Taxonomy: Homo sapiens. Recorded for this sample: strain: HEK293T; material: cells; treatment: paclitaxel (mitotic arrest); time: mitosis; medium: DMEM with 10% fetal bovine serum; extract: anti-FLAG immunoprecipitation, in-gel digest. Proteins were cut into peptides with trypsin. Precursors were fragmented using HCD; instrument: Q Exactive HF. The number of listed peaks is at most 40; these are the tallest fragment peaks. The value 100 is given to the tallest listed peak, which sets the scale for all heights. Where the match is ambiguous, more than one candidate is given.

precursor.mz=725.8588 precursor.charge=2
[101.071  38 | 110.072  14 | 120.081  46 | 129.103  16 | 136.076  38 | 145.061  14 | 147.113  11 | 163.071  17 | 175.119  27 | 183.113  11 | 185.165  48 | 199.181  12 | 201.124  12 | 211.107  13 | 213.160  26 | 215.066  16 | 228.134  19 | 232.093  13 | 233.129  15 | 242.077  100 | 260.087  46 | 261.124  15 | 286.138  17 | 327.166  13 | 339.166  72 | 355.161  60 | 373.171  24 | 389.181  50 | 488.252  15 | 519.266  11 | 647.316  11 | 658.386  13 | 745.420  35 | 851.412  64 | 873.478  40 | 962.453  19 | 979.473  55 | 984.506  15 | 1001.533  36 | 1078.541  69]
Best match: (+57.02)-DSIVQGFQWGTR (0.50); alternatively D(+57.02)SIVQGFQWGTR (0.20)
Neutral mass: 1449.703 Da
Ions assigned for the first candidate:
175.12 → y1
519.27 → y4
851.41 → y7
979.47 → y8
1078.54 → y9
260.09 → b2
373.17 → b3
962.45 → y8-NH3
242.08 → b2-H2O
355.16 → b3-H2O
145.06 → a1
232.09 → a2
183.11 → internal SI-H2O
185.17 → internal IV-CO
201.12 → internal SI
213.16 → internal IV
228.13 → internal VQ
101.07 → Imm-Q
120.08 → Imm-F